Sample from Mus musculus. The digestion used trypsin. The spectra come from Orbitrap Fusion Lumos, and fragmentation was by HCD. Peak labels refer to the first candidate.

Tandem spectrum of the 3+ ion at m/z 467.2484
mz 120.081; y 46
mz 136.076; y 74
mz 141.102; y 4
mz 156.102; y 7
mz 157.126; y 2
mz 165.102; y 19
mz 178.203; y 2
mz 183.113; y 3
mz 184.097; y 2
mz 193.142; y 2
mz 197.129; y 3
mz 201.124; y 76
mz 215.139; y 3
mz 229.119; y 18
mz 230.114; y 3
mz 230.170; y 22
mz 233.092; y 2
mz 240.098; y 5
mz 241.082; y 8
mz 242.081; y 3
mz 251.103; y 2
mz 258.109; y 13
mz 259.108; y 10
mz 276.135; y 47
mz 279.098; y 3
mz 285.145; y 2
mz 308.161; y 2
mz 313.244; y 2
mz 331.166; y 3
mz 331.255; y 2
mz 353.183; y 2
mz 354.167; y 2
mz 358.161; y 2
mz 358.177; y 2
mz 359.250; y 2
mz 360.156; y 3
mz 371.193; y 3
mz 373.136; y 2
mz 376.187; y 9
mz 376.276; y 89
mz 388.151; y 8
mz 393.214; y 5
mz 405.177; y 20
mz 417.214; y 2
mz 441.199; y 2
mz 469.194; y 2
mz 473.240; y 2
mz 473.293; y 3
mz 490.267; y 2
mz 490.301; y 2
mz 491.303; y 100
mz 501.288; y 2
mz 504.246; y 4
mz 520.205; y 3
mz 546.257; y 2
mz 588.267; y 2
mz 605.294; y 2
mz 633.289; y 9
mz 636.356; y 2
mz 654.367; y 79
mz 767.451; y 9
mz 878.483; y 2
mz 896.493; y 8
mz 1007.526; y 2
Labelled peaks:
376.276	y1 +K[TMT6plex]
491.303	y2 +D
654.367	y3 +Y
767.451	y4 +I
896.493	y5 +E
229.119	b2 +DI
376.187	b3 +F
504.246	b4 +Q
633.289	b5 +E
359.250	y1-NH3
473.293	y2-H2O
636.356	y3-H2O
878.483	y5-H2O
1007.526	y6-NH3
358.177	b3-H2O
201.124	a2
605.294	a5
230.114	int(QE-CO)
240.098	int(QE-H2O)
251.103	int(YD-CO)
258.109	int(QE)
276.135	int(FQ)
279.098	int(YD)
353.183	int(QEI-H2O)
371.193	int(QEI)
405.177	int(FQE)
120.081	F immonium
136.076	Y immonium
230.170	tag ion
ID: DIFQEIYDK[TMT6plex] - 99%
Explained intensity: 85%
Backbone bonds with an ion: 7 of 8
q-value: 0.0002
Protein match: Isocitrate dehydrogenase [NADP] cytoplasmic (Idh1, O88844)
Species: Mus musculus
Precursor neutral mass: 1398.723 Da